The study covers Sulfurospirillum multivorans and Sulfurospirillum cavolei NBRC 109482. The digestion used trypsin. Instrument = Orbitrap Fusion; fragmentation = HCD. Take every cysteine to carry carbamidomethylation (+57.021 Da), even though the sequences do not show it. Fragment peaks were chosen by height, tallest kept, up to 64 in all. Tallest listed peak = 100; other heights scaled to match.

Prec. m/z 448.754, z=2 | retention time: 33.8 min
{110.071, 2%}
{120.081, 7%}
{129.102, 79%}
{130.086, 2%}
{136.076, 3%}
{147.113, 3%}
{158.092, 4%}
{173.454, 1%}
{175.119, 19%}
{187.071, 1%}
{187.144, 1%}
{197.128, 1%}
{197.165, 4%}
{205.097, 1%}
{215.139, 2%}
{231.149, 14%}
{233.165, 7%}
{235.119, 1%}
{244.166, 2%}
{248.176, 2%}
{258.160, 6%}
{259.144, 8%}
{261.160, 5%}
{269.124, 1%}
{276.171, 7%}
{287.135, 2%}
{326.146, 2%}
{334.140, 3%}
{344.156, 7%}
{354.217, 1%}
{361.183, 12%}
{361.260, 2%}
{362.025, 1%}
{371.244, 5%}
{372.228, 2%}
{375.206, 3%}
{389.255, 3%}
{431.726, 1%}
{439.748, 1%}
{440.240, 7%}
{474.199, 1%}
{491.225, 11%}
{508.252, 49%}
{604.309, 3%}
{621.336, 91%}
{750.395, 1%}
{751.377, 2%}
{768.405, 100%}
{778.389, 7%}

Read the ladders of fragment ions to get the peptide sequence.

Precursor: m/z 448.754; charge: 2+; neutral mass: 895.493 Da.

In the y series, reading runs from the C-terminus and begins at water plus a proton (19.018):
y1 175.119: +156.101 = R
y 361.183: +186.064 = a gap (could be W, or A + D, or E + G, in either order)
y 508.252: +147.069 = F
y 621.336: +113.084 = L/I
y 768.405: +147.069 = F
From the last y ion up to MH+: 128.10 = K

The b series goes from the N-terminus, and its starting value is a proton (1.007):
b2 276.171: +275.164 = a gap (could be F + K, in either order)
b3 389.255: +113.084 = L/I

From these steps alone: KFLF[186.064 Da]R. L is written for L/I.

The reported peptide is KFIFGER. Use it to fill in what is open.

Gap 186.064 -> GE (186.064)
Its calculated mass is 895.492 Da, and the precursor gives 895.493.

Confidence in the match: 0.99
Annotated peaks: [(175.12, "y1"), (361.18, "y3"), (508.25, "y4"), (621.34, "y5"), (768.41, "y6"), (276.17, "b2"), (389.26, "b3"), (158.09, "y1-17"), (287.14, "y2-17"), (344.16, "y3-17"), (491.23, "y4-17"), (604.31, "y5-17"), (750.40, "y6-18"), (751.38, "y6-17"), (258.16, "b2-18"), (259.14, "b2-17"), (371.24, "b3-18"), (372.23, "b3-17"), (248.18, "a2"), (361.26, "a3"), (439.75, "precursor-18^2"), (440.24, "precursor-17^2"), (187.07, "internal GE"), (205.10, "internal FG"), (233.17, "internal FI-28"), (261.16, "internal FI"), (334.14, "internal FGE"), (120.08, "F immonium")]